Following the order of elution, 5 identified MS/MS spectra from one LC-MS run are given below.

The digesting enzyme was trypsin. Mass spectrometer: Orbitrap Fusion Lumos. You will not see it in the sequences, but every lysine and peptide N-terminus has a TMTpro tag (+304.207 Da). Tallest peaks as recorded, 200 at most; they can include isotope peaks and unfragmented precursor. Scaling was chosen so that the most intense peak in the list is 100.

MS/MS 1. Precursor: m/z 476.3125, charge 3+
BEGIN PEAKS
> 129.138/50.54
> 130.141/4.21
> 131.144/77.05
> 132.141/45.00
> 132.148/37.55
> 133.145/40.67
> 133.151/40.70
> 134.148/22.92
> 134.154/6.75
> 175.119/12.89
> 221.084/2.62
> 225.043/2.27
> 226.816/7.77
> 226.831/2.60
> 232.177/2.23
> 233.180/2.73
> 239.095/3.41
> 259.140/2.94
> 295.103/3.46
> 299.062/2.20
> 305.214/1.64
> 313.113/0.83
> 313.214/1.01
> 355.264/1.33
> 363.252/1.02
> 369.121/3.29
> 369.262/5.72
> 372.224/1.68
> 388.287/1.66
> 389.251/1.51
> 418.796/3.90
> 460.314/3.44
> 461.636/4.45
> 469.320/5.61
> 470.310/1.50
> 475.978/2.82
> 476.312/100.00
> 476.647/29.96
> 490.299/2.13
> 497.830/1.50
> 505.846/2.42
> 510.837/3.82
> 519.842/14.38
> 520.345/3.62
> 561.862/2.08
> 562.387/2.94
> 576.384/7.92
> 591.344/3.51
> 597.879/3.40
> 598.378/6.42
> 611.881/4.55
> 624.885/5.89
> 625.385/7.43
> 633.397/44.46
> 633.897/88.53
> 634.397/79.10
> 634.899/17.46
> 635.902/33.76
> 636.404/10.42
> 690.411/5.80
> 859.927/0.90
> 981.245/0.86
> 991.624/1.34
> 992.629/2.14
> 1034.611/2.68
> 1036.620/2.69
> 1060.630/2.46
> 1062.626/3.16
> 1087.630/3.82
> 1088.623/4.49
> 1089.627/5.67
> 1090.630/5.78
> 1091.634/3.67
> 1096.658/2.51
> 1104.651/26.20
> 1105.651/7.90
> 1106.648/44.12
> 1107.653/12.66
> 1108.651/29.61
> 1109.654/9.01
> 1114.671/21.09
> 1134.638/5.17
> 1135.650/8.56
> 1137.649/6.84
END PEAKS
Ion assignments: 175.119 is y1, 389.251 is y3, 490.299 is y4, 591.344 is y5, 690.411 is y6, 369.262 is b1^2+, 418.796 is b2^2+, 469.320 is b3^2+, 519.842 is b4^2+, 576.384 is b5^2+, 259.140 is y2-17, 372.224 is y3-17, 460.314 is b3-18^2+, 510.837 is b4-18^2+, 470.310 is precursor-18^3+, 476.312 is precursor^3+, 305.214 is tag ion, 129.138 is reporter ion, 130.141 is reporter ion, 131.144 is reporter ion, 132.141 is reporter ion, 132.148 is reporter ion, 133.145 is reporter ion, 133.151 is reporter ion, 134.148 is reporter ion, 134.154 is reporter ion, 476.647 is precursor^3+ isotope, 520.345 is b4^2+ isotope
Likeliest peptide: KVTTLTR
Posterior probability: 99%
Precursor error: -0.5 ppm
Bond coverage: 6 of 6

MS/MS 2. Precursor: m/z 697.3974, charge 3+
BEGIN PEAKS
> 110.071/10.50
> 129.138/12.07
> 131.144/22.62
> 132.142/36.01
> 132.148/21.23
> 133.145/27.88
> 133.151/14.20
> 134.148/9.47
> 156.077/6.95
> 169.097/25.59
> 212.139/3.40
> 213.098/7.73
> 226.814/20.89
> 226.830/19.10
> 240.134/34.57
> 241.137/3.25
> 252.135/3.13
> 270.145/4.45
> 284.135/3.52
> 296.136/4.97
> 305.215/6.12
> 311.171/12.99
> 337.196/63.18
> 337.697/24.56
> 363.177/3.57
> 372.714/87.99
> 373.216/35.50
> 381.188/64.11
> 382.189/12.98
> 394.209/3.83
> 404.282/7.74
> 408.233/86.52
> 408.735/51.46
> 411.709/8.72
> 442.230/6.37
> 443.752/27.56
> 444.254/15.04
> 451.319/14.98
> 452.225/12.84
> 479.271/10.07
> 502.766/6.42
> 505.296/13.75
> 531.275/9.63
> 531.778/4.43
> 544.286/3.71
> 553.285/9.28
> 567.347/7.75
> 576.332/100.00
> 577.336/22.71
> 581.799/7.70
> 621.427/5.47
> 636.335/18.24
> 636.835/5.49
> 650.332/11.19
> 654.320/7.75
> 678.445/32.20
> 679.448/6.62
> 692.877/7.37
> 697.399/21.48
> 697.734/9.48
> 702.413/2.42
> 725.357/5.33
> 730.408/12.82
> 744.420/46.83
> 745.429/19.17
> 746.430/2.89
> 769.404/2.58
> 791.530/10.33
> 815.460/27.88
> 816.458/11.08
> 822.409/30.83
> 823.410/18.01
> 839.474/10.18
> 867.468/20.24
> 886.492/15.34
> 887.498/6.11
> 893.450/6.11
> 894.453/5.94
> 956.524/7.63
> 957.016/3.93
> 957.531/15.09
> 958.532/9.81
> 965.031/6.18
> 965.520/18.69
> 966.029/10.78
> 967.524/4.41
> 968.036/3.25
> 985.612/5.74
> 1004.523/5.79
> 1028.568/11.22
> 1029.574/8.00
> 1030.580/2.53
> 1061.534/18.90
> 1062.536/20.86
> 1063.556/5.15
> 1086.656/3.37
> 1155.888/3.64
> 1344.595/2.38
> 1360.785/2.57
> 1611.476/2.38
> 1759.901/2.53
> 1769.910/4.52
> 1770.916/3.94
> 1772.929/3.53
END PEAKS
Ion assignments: 451.319 is y1, 621.427 is y3, 678.445 is y4, 791.530 is y5, 985.612 is y7, 1086.656 is y8, 1360.785 is y10, 404.282 is b1, 567.347 is b2, 730.408 is b3, 867.468 is b4, 1004.523 is b5, 502.766 is b5^2+, 553.285 is b6^2+, 581.799 is b7^2+, 650.332 is b8^2+, 544.286 is b6-18^2+, 702.413 is a3, 839.474 is a4, 697.399 is precursor^3+, 110.071 is immonium H, 305.215 is tag ion, 129.138 is reporter ion, 131.144 is reporter ion, 132.142 is reporter ion, 132.148 is reporter ion, 133.145 is reporter ion, 133.151 is reporter ion, 134.148 is reporter ion, 679.448 is y4 isotope, 697.734 is precursor^3+ isotope
Likeliest peptide: VYYHHTGHIGGIK
Posterior probability: 99%
Precursor error: -0.7 ppm
Bond coverage: 11 of 12
Looks chimeric with: EAAPAAAAAPAAPATTAPAGH, charge 3, m/z 697.04; its peaks: 156.077 is y1, 213.098 is y2, 284.135 is y3, 381.188 is y4, 452.225 is y5, 505.296 is b2, 576.332 is b3, 654.320 is y7, 725.357 is y8, 744.420 is b5, 815.460 is b6, 822.409 is y9, 886.492 is b7, 893.450 is y10, 957.531 is b8, 1028.568 is b9, 1061.534 is y12

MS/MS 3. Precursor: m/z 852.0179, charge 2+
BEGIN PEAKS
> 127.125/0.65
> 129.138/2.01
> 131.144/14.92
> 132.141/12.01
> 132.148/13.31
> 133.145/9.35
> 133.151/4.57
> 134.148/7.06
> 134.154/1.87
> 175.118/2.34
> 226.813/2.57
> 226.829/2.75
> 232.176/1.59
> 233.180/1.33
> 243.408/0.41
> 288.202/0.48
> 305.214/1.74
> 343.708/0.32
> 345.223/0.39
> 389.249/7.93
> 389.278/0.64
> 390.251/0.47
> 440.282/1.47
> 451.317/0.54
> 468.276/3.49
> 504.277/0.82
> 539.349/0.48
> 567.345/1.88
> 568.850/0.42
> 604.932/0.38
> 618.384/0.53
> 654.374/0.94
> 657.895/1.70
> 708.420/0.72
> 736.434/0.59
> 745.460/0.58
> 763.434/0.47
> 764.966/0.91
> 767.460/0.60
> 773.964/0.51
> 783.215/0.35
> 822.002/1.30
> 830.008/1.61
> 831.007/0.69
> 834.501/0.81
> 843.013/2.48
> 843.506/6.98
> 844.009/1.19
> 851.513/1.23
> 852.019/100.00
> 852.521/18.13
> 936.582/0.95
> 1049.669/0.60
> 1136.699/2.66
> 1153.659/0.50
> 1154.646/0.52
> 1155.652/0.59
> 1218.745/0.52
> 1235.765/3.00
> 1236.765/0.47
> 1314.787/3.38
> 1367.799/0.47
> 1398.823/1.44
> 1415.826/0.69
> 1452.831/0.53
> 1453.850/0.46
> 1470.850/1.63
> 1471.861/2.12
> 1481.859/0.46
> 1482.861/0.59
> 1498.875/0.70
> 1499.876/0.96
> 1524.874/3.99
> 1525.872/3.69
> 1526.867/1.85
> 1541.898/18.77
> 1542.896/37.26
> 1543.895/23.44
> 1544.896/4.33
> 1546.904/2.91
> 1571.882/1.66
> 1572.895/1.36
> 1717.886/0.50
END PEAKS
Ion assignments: 175.118 is y1, 288.202 is y2, 389.249 is y3, 504.277 is y4, 936.582 is y5, 1049.669 is y6, 1136.699 is y7, 568.850 is y7^2+, 1235.765 is y8, 618.384 is y8^2+, 468.276 is b1, 567.345 is b2, 654.374 is b3, 767.460 is b4, 1314.787 is b6, 657.895 is b6^2+, 1415.826 is b7, 708.420 is b7^2+, 764.966 is b8^2+, 1218.745 is y8-17, 440.282 is a1, 539.349 is a2, 843.013 is precursor-18^2+, 843.506 is precursor-17^2+, 852.019 is precursor^2+, 305.214 is tag ion, 127.125 is reporter ion, 129.138 is reporter ion, 131.144 is reporter ion, 132.141 is reporter ion, 132.148 is reporter ion, 133.145 is reporter ion, 133.151 is reporter ion, 134.148 is reporter ion, 134.154 is reporter ion, 390.251 is y3 isotope, 844.009 is precursor-17^2+ isotope, 852.521 is precursor^2+ isotope, 1236.765 is y8 isotope
Likeliest peptide: YVSLKDTIR
Posterior probability: 99%
Precursor error: -3.6 ppm
Bond coverage: 8 of 8

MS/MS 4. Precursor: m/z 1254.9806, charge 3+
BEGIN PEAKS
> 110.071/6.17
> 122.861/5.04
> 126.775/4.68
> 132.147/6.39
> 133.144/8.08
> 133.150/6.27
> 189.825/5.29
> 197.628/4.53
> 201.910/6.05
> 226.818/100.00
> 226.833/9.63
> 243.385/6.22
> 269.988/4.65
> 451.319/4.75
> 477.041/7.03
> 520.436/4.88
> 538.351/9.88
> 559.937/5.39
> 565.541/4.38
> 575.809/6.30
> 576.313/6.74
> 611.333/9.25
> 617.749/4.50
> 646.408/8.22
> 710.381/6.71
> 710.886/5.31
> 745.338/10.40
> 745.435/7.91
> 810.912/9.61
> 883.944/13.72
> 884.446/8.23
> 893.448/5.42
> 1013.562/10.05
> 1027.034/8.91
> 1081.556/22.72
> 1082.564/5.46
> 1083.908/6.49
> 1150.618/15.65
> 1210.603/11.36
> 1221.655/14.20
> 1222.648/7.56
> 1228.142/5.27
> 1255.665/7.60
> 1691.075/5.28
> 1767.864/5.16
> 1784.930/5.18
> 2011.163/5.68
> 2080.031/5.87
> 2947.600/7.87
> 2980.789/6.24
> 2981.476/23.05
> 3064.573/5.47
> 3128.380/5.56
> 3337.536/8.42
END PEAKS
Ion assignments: 451.319 is y1, 538.351 is y2, 1210.603 is y8, 646.408 is b3, 1013.562 is b6, 1150.618 is b7, 575.809 is b7^2+, 1221.655 is b8, 611.333 is b8^2+, 710.381 is b10^2+, 883.944 is b13-18^2+, 110.071 is immonium H, 132.147 is reporter ion, 133.144 is reporter ion, 133.150 is reporter ion, 576.313 is b7^2+ isotope, 710.886 is b10^2+ isotope, 884.446 is b13-18^2+ isotope, 1222.648 is b8 isotope
Likeliest peptide: LIDYGFHAPTMSFPVAGTLMVEPTESESK
Posterior probability: 90%
Precursor error: +0.5 ppm
Bond coverage: 8 of 28

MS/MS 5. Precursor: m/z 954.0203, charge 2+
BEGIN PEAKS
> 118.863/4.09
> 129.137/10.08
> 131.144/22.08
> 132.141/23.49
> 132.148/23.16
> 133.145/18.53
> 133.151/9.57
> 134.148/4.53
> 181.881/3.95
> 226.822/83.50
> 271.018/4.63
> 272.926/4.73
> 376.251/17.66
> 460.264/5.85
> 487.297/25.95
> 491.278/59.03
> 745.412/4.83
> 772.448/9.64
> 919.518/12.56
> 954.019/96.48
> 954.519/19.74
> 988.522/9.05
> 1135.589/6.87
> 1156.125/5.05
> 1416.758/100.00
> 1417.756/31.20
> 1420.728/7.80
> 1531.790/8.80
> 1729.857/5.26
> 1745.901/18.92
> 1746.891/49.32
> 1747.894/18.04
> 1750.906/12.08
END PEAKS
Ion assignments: 487.297 is y4, 988.522 is y8, 1135.589 is y9, 1416.758 is y12, 1531.790 is y13, 376.251 is b1, 491.278 is b2, 772.448 is b5, 919.518 is b6, 1420.728 is b10, 954.019 is precursor^2+, 129.137 is reporter ion, 131.144 is reporter ion, 132.141 is reporter ion, 132.148 is reporter ion, 133.145 is reporter ion, 133.151 is reporter ion, 134.148 is reporter ion, 954.519 is precursor^2+ isotope, 1417.756 is y12 isotope
Likeliest peptide: ADPLAFWLSDQLAR
Posterior probability: 90%
Precursor error: -0.7 ppm
Bond coverage: 5 of 13